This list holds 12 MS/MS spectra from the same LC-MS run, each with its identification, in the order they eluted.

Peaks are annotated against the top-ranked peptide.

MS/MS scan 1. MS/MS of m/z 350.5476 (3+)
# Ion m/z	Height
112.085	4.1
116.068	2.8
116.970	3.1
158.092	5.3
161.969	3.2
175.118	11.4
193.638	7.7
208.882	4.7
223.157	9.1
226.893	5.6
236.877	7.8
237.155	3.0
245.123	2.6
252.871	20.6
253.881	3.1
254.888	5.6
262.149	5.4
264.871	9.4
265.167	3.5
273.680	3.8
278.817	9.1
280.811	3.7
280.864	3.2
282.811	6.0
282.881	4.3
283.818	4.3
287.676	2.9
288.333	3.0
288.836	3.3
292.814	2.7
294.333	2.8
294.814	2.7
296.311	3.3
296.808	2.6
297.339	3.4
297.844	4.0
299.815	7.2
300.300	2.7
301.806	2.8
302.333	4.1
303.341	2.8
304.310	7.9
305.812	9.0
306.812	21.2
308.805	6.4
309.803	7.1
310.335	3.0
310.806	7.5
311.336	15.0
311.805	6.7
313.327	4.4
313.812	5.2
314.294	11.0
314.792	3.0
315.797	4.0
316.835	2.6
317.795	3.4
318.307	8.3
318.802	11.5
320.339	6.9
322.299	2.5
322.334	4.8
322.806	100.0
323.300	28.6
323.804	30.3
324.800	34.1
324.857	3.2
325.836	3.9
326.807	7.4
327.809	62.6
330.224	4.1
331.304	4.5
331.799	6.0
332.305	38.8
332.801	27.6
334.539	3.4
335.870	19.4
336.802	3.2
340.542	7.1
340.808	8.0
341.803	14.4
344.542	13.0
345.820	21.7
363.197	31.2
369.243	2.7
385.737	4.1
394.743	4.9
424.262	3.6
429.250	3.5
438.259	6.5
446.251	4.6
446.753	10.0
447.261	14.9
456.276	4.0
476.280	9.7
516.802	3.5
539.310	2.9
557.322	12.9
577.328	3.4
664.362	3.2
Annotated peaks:
y1 +R	175.12
y2 +S	262.15
y3 +T	363.20
y4 +I	476.28
y5 +T	577.33
y6 +S	664.36
b1++ +[TMT6plex]-R	193.64
b2++ +S	237.16
b3++ +T	287.68
b5++ +IT	394.74
b6++ +S	438.26
y1-NH3	158.09
y2-NH3	245.12
b2-NH3	456.28
b3-NH3	557.32
b5-H2O++	385.74
b6-H2O++	429.25
prec-H2O+++	344.54
imm R-NH3	112.09
Leading candidate: [TMT6plex]-RSTITSR (prob. 0.85) or [TMT6plex]-RSTLTSR (prob. 0.05)
The I/L forms fit the peaks equally well.
Mods: a TMT 6/10/11-plex tag on the N-terminus

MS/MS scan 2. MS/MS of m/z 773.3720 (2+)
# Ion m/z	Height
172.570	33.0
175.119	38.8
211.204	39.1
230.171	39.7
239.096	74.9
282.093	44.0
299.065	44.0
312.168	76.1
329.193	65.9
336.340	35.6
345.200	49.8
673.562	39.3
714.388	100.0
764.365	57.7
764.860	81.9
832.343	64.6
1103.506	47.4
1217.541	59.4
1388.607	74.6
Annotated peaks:
y1 +R	175.12
y3 +PG	329.19
y7	714.39
b1 +[TMT6plex]-D	345.20
b5	832.34
b8 +TGL	1103.51
b9 +N	1217.54
y3-NH3	312.17
prec-H2O++	764.37
prec-NH3++	764.86
intact tag	230.17
Leading candidate: [TMT6plex]-DNEEDTGLNPGR (prob. 0.90)
Mods: a TMT 6/10/11-plex tag on the N-terminus

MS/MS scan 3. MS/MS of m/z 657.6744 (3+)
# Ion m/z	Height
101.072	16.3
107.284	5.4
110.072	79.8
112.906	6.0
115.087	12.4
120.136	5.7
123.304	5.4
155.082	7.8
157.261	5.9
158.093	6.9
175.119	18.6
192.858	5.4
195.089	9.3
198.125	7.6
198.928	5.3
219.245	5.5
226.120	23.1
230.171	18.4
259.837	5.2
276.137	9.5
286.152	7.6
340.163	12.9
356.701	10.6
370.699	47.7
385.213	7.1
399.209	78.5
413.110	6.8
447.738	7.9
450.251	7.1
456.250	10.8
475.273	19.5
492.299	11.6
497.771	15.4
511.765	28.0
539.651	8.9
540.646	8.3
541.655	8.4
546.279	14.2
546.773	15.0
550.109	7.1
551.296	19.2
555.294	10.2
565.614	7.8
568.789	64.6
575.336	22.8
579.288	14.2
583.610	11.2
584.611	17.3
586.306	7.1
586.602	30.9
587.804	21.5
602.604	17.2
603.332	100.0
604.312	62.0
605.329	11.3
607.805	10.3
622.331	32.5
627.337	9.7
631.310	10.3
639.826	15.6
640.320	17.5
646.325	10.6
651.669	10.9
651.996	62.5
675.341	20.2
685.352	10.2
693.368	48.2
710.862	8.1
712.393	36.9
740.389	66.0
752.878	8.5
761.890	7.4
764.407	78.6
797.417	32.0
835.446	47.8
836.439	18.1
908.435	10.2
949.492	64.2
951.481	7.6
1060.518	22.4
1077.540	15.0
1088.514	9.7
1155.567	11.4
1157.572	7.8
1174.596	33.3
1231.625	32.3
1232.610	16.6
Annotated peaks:
y1 +R	175.12
y3 +FQ	450.25
y4 +T	551.30
y5 +A	622.33
y6 +A	693.37
y7 +A	764.41
y8 +A	835.45
y9 +N	949.49
y10 +Q	1077.54
y11 +P	1174.60
y11++	587.80
y12 +G	1231.63
b3 +[TMT6plex]-TGS	475.27
b4 +Q	603.33
b5 +H	740.39
b5++	370.70
b6 +G	797.42
b6++	399.21
b7++ +P	447.74
b8++ +Q	511.77
b9++ +N	568.79
b10++ +A	604.31
b11++ +A	639.83
b12++ +A	675.34
b13++ +A	710.86
y1-NH3	158.09
y2-NH3	286.15
y10-NH3	1060.52
y11-NH3	1157.57
y11-NH3++	579.29
y12-NH3++	607.81
b4-NH3	586.31
b11-NH3++	631.31
b14-NH3++	752.88
a4	575.34
a5	712.39
prec-H2O+++	651.67
prec-NH3+++	652.00
int. GP	155.08
int. HG	195.09
int. PQ-CO	198.13
int. PQ	226.12
int. FQ	276.14
int. PQN	340.16
imm Q	101.07
imm H	110.07
intact tag	230.17
Leading candidate: [TMT6plex]-TGSQHGPQNAAAATFQR (prob. 0.99)
Mods: a TMT 6/10/11-plex tag on the N-terminus

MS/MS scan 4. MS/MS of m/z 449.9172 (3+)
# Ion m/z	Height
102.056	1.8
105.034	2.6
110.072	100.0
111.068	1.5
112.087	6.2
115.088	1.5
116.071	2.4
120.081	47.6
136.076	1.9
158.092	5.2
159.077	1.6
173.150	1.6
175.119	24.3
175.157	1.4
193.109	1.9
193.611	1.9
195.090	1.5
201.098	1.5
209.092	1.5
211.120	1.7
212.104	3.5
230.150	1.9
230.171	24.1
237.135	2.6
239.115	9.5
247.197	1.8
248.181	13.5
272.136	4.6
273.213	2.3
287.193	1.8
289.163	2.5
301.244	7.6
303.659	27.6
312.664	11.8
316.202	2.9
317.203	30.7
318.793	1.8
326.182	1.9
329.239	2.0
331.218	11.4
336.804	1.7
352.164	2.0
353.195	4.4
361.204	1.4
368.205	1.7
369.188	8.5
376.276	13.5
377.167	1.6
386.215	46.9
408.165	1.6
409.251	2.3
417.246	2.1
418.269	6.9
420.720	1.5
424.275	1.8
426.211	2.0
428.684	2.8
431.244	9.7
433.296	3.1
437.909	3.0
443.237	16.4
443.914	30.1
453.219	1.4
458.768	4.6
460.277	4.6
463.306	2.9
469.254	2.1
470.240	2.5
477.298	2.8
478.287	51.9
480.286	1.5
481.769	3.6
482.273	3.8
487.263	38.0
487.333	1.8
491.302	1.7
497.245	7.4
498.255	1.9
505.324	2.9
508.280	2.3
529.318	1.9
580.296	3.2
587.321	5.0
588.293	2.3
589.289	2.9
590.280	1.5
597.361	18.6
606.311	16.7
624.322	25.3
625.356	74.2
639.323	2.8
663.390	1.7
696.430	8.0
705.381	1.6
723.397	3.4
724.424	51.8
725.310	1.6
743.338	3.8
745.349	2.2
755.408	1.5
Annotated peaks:
y1 +R	175.12
y2 +N	289.16
y3 +P	386.22
y3++	193.61
y4 +T	487.26
y5 +H	624.32
y5++	312.66
y6 +V	723.40
b1 +[TMT6plex]-T	331.22
b2 +F	478.29
b3 +F	625.36
b4 +V	724.42
b5++ +H	431.24
b6++ +T	481.77
b8++ +PN	587.32
y1-NH3	158.09
y2-NH3	272.14
y3-H2O	368.21
y3-NH3	369.19
y4-H2O	469.25
y4-NH3	470.24
y5-H2O	606.31
y5-H2O++	303.66
y6-H2O	705.38
y6-H2O++	353.20
b2-H2O	460.28
a3	597.36
a4	696.43
prec-H2O+++	443.91
int. HT-CO	211.12
int. PN	212.10
int. VH	237.14
int. HT	239.12
imm H	110.07
imm R-NH3	112.09
imm F	120.08
intact tag	230.17
b6++ isotope	482.27
Leading candidate: [TMT6plex]-TFFVHTPNR (prob. 0.99)
Mods: a TMT 6/10/11-plex tag on the N-terminus

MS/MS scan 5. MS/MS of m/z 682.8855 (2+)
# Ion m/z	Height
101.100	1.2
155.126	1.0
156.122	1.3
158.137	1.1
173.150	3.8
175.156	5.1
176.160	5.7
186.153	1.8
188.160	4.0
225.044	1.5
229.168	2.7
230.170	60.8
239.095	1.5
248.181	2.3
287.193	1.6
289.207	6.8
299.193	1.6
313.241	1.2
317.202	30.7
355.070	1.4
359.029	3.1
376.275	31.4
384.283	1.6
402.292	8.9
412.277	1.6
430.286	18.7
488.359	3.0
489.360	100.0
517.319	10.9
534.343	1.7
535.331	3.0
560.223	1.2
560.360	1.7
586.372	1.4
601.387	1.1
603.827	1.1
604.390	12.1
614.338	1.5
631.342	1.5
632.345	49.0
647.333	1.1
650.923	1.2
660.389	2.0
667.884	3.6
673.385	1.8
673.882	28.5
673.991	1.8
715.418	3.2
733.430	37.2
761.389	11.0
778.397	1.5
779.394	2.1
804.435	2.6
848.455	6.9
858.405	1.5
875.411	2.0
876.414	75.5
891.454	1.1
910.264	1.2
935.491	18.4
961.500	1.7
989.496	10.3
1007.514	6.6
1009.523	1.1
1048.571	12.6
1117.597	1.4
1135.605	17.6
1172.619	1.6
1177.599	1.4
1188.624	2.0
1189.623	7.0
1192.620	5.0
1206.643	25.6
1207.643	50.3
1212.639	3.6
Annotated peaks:
y1 +K[TMT6plex]	376.28
y2 +L	489.36
y3 +D	604.39
y4 +E	733.43
y5 +D	848.46
y6 +S	935.49
y7 +L	1048.57
b1 +[TMT6plex]-S	317.20
b2 +L	430.29
b3 +S	517.32
b4 +D	632.35
b5 +E	761.39
b6 +D	876.41
b7 +L	989.50
y3-H2O	586.37
y4-H2O	715.42
b2-H2O	412.28
b4-H2O	614.34
b6-H2O	858.41
a1	289.21
a2	402.29
a7	961.50
prec-H2O++	673.88
intact tag	230.17
Leading candidate: [TMT6plex]-SLSDEDLK[TMT6plex] (prob. 0.99)
Mods: a TMT 6/10/11-plex tag on the N-terminus and a TMT 6/10/11-plex tag on K8

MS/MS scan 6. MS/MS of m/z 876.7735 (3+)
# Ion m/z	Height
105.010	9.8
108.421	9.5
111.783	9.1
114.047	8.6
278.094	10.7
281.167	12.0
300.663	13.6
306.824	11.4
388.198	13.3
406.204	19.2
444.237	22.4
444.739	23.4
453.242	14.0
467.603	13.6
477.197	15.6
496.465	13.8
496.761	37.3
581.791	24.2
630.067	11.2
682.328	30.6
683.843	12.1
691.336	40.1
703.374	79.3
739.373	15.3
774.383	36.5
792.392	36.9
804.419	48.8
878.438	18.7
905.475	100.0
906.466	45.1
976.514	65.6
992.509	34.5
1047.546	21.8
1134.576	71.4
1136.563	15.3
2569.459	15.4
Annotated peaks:
y4	406.20
y7 +PTV	703.37
y8 +T	804.42
y9++ +T	453.24
y10 +A	976.51
y11 +A	1047.55
y12 +S	1134.58
b6	792.39
b7 +I	905.48
b8 +S	992.51
y4-H2O	388.20
y9-H2O++	444.24
b6-H2O	774.38
y9-H2O++ isotope	444.74
Leading candidate: [TMT6plex]-AESTSSISSTNSLSAATTPTVGSSR (prob. 0.90)
Mods: a TMT 6/10/11-plex tag on the N-terminus

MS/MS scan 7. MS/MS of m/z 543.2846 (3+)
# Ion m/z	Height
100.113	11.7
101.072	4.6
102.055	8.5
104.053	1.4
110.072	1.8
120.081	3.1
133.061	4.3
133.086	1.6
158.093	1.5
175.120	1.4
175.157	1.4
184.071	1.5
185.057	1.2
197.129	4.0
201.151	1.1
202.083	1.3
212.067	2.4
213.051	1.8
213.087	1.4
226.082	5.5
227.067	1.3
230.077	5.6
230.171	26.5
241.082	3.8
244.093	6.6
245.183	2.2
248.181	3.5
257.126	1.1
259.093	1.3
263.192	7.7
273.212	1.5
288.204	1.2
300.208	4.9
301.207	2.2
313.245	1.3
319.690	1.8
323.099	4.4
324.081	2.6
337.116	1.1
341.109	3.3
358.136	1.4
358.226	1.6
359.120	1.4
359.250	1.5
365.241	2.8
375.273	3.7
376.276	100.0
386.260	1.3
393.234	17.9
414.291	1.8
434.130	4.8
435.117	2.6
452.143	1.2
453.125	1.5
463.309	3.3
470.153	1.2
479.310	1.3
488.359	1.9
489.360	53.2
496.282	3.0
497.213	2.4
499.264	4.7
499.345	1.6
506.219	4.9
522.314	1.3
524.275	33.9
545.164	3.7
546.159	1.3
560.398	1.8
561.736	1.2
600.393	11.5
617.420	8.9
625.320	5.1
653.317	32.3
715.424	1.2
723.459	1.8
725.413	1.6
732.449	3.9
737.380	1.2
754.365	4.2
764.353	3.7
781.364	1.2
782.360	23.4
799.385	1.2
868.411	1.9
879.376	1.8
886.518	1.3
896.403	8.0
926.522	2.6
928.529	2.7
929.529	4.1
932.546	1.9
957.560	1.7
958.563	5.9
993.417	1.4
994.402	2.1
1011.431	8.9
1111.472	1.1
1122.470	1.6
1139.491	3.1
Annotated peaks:
y1 +K[TMT6plex]	376.28
y2 +L	489.36
y2++	245.18
y3 +Q	617.42
y4 +D	732.45
b1 +[TMT6plex]-Y	393.23
b2 +M	524.28
b3 +E	653.32
b4 +E	782.36
b5 +N	896.40
b6 +D	1011.43
b7 +Q	1139.49
y1-NH3	359.25
y3-NH3	600.39
y4-NH3	715.42
b4-H2O	764.35
b5-NH3	879.38
b6-H2O	993.42
b6-NH3	994.40
b7-NH3	1122.47
a1	365.24
a2	496.28
a3	625.32
a4	754.37
a5	868.41
int. ND-CO	202.08
int. EN-H2O	226.08
int. ND	230.08
int. EE-H2O	241.08
int. EN	244.09
int. EE	259.09
int. END-H2O	341.11
int. NDQ	358.14
int. END	359.12
imm Q	101.07
imm E	102.06
imm M	104.05
intact tag	230.17
Leading candidate: [TMT6plex]-YMEENDQLK[TMT6plex] (prob. 0.99)
Mods: a TMT 6/10/11-plex tag on the N-terminus and a TMT 6/10/11-plex tag on K9

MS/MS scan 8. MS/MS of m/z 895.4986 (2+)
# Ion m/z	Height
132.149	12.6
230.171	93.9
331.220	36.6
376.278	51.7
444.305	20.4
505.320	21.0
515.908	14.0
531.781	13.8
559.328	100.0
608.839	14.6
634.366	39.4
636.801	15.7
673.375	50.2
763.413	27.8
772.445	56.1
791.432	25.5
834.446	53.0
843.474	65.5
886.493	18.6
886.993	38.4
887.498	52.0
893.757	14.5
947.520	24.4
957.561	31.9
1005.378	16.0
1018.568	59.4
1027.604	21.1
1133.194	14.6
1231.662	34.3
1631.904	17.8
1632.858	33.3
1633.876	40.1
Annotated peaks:
y1 +K[TMT6plex]	376.28
y2 +E	505.32
y3 +E	634.37
y4 +E	763.41
y5 +A	834.45
y6 +I	947.52
y7 +A	1018.57
b1 +[TMT6plex]-T	331.22
b2 +L	444.31
b3 +D	559.33
b4 +N	673.38
b5 +V	772.45
b6 +A	843.47
b8 +IA	1027.60
prec-H2O++	886.49
prec-NH3++	886.99
intact tag	230.17
prec-NH3++ isotope	887.50
Leading candidate: [TMT6plex]-TLDNVAIAEEEK[TMT6plex] (prob. 0.99)
Mods: a TMT 6/10/11-plex tag on the N-terminus and a TMT 6/10/11-plex tag on K12

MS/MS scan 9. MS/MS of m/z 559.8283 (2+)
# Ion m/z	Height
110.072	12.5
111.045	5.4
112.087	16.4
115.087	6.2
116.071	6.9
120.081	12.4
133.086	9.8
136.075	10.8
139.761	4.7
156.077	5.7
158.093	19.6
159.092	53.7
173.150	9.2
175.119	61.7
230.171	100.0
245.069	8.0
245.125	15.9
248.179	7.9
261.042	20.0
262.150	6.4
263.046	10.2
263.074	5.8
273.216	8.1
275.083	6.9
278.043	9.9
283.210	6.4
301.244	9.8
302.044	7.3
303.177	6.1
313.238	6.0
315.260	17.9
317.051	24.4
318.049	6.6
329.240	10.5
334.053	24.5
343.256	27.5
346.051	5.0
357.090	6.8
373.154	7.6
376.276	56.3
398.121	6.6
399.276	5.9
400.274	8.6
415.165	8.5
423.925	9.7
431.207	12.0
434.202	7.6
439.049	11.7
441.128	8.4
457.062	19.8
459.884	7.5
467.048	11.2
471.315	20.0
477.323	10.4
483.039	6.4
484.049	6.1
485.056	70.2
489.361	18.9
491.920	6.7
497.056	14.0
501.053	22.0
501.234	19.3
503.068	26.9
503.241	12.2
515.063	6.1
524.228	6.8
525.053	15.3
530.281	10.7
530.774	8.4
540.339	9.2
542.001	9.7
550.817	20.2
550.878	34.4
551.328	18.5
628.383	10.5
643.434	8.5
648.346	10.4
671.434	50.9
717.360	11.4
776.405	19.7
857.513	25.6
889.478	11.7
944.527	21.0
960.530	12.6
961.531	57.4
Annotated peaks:
y1 +R	175.12
y2 +S	262.15
y5 +SIW	648.35
y6 +Q	776.41
b1 +[TMT6plex]-I	343.26
b2 +Q	471.32
b4 +SI	671.43
b5 +W	857.51
b6 +S	944.53
y1-NH3	158.09
y2-NH3	245.13
y3-NH3	431.21
b3-H2O	540.34
a1	315.26
a4	643.43
prec-H2O++	550.82
imm R-NH3	112.09
imm W	159.09
intact tag	230.17
Leading candidate: [TMT6plex]-IQSIWSR (prob. 0.85) or none of these (prob. 0.15)
Mods: a TMT 6/10/11-plex tag on the N-terminus

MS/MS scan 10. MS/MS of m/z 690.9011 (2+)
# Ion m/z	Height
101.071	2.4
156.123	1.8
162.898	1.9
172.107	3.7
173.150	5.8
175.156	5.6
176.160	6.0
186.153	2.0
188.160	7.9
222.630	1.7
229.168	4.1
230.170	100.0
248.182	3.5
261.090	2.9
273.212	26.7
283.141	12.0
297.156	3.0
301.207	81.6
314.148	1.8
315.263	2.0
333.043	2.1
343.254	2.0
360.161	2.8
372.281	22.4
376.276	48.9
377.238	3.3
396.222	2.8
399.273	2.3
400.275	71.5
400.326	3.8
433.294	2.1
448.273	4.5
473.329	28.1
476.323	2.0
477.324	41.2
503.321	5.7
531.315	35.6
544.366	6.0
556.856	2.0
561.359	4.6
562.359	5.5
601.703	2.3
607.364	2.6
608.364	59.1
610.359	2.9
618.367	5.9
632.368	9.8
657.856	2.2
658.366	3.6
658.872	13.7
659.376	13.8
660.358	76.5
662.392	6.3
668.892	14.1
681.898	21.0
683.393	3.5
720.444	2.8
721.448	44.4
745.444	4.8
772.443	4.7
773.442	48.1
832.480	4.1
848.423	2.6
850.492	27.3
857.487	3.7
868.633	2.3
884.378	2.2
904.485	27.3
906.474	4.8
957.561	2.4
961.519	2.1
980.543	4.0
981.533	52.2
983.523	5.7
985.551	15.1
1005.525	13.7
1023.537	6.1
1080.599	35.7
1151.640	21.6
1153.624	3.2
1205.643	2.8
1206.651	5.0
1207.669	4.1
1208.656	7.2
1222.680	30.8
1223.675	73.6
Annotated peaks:
y1 +K[TMT6plex]	376.28
y2 +T	477.32
y3 +M	608.36
y4 +I	721.45
y5 +E	850.49
y6 +M	981.53
y7 +V	1080.60
b1 +[TMT6plex]-A	301.21
b2 +V	400.28
b3 +M	531.32
b4 +E	660.36
b5 +I	773.44
b6 +M	904.49
b7 +T	1005.53
y5-H2O	832.48
a1	273.21
a2	372.28
a3	503.32
a4	632.37
a5	745.44
prec-H2O++	681.90
int. ME	261.09
int. VME	360.16
intact tag	230.17
Leading candidate: [TMT6plex]-AVMEIMTK[TMT6plex] (prob. 0.99)
Mods: a TMT 6/10/11-plex tag on the N-terminus and a TMT 6/10/11-plex tag on K8

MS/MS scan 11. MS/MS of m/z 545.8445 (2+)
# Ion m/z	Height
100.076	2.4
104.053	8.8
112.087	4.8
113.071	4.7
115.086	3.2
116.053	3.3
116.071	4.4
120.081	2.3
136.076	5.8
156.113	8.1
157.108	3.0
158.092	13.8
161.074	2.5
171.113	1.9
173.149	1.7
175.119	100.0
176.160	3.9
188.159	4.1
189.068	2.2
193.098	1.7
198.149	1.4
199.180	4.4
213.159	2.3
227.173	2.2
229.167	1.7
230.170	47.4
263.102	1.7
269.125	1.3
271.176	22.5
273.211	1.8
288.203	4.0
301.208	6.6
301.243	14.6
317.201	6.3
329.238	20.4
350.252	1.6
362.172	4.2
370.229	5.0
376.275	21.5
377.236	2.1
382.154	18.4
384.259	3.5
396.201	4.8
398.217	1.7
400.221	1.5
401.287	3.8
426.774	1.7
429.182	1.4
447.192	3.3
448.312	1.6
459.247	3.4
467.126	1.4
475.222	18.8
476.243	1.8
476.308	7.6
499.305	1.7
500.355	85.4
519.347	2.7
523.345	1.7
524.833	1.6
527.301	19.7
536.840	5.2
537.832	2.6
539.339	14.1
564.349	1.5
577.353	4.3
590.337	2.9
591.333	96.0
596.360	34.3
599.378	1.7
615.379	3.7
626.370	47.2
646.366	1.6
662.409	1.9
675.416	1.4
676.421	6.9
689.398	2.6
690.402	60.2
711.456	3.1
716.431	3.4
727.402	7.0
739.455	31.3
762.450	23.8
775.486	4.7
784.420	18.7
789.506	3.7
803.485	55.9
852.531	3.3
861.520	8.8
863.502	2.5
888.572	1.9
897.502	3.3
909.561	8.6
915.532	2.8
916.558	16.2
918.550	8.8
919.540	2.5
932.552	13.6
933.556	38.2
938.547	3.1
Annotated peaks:
y1 +R	175.12
y2 +I	288.20
y3 +I	401.29
y4 +V	500.36
y5 +D	615.38
y6 +F	762.45
b1 +[TMT6plex]-V	329.24
b2 +F	476.31
b3 +D	591.33
b4 +V	690.40
b5 +I	803.49
y1-H2O	157.11
y1-NH3	158.09
y2-NH3	271.18
y3-NH3	384.26
a1	301.24
a2	448.31
a4	662.41
a5	775.49
prec-H2O++	536.84
int. II-CO	199.18
int. VI	213.16
int. II	227.17
int. FD	263.10
int. FDV	362.17
imm R-NH3	112.09
imm F	120.08
intact tag	230.17
Leading candidate: [TMT6plex]-VFDVIIR (prob. 0.99)
Mods: a TMT 6/10/11-plex tag on the N-terminus

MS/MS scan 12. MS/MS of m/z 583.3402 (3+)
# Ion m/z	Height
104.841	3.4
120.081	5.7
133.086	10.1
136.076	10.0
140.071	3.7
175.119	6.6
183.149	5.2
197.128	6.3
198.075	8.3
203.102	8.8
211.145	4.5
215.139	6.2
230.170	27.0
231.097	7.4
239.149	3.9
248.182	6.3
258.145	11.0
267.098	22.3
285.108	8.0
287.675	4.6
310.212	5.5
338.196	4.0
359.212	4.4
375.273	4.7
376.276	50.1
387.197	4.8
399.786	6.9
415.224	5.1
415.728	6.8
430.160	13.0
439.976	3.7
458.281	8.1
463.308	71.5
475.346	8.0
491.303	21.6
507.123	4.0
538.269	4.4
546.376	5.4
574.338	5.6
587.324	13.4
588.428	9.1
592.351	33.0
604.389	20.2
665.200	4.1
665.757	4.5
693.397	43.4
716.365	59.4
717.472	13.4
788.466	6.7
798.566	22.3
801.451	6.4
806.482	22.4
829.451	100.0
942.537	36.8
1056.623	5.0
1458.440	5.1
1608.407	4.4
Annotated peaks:
y1 +K[TMT6plex]	376.28
y2 +S	463.31
y3 +E	592.35
y4 +T	693.40
y5 +L	806.48
b1 +[TMT6plex]-E	359.21
b2 +V	458.28
b3 +E	587.32
b4 +E	716.37
b5 +L	829.45
b6 +I	942.54
y3-H2O	574.34
y3-H2O++	287.68
y4-H2O++	338.20
y5-H2O	788.47
a5	801.45
int. LT-H2O	197.13
int. TE-CO	203.10
int. LT	215.14
int. TE	231.10
intact tag	230.17
Leading candidate: [TMT6plex]-EVEELILTESK[TMT6plex] (prob. 0.99)
Mods: a TMT 6/10/11-plex tag on the N-terminus and a TMT 6/10/11-plex tag on K11

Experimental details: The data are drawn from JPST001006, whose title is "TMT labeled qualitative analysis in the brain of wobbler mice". Sample organism: Mus musculus. Brain proteins digested, TMT-labelled, pooled, high-pH reversed-phase fractionated; LC-MS/MS on Q Exactive. The sample: material: brain; tmt mix: wobbler and wild type; fraction: 5. Digestion: trypsin. Spectrometer: Q Exactive.